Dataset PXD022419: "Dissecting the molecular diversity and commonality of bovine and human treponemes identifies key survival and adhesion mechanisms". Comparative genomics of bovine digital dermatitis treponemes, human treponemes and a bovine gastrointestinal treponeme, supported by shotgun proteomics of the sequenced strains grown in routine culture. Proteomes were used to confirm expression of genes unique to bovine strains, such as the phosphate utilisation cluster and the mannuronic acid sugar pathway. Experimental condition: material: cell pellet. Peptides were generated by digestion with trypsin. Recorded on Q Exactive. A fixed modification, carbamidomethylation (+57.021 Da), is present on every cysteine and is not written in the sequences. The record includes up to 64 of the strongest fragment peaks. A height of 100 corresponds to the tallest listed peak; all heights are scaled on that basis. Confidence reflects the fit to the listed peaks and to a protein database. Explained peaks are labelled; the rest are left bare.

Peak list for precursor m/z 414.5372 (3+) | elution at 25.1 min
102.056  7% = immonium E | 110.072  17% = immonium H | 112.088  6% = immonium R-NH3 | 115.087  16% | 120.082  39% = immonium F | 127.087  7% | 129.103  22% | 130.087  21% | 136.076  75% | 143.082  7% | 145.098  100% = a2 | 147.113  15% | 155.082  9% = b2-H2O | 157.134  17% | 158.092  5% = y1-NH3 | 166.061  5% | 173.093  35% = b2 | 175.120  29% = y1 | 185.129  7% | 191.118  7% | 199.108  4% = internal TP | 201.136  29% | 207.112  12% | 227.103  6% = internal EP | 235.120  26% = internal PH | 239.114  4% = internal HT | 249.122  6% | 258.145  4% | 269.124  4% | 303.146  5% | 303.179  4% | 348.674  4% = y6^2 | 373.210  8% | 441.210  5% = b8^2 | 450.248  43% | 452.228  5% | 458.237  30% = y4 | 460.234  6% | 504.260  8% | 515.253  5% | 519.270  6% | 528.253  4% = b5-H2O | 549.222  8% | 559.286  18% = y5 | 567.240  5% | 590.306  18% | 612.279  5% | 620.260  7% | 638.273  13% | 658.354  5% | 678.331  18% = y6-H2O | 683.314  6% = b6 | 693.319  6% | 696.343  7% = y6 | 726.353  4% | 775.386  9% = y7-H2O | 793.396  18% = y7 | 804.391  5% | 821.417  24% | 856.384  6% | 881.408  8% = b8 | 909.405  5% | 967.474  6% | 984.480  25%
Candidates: {"TAFEPHTPGER": 0.99}
Mods: none
Calculated mass: 1240.5836 Da
Precursor error: +4.9 ppm
Intensity explained: 46%
Cleavages seen: 7 of 10
Observed mass: 1240.590 Da
Residues whose order the peaks leave open: T1-A2, F3-E4, G9-E10
Further peaks fit a co-eluting peptide: LAAYYREPEK, 3+, precursor 413.89. Ions: y1 147.113, b2 185.129, y3 373.210, y5 658.354, y6 821.417, y7 984.480